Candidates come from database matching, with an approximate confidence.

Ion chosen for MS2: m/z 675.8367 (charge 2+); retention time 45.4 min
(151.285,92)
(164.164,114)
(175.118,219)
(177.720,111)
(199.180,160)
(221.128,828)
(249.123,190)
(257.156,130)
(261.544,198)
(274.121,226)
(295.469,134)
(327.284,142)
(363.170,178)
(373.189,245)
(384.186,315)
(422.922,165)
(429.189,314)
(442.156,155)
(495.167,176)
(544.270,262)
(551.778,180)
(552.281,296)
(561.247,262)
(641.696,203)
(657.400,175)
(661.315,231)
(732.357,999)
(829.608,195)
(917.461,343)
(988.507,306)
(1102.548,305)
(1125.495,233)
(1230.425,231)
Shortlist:
  TFNAK[+57.0215]AEEVER (highly likely)
Molecular formula: C57H91N17O21 | Calculated mass: 1349.6575 Da | Precursor mass error: +1.0 ppm | Intensity explained: 45% | Source protein: Large ribosomal subunit protein uL13 (rplM, Q6MQH5) | Observed mass: 1349.659 Da
Identified fragments:
(151.285,92) = ?
(164.164,114) = ?
(175.118,219) = y1
(177.720,111) = ?
(199.180,160) = ?
(221.128,828) = a2
(249.123,190) = b2
(257.156,130) = ?
(261.544,198) = ?
(274.121,226) = ?
(295.469,134) = ?
(327.284,142) = ?
(363.170,178) = b3
(373.189,245) = ?
(384.186,315) = ?
(422.922,165) = ?
(429.189,314) = ?
(442.156,155) = ?
(495.167,176) = ?
(544.270,262) = ?
(551.778,180) = y9²⁺
(552.281,296) = ?
(561.247,262) = ?
(641.696,203) = ?
(657.400,175) = ?
(661.315,231) = y5
(732.357,999) = y6
(829.608,195) = ?
(917.461,343) = y7
(988.507,306) = y8
(1102.548,305) = y9
(1125.495,233) = ?
(1230.425,231) = ?

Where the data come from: Recorded for this sample: organism: Bdellovibrio bacteriovorus; material: cells; extract: whole cell extract; method: Q Exactive, HCD, 120 min gradient. Digestion was done with trypsin. Peptide fragmentation: HCD.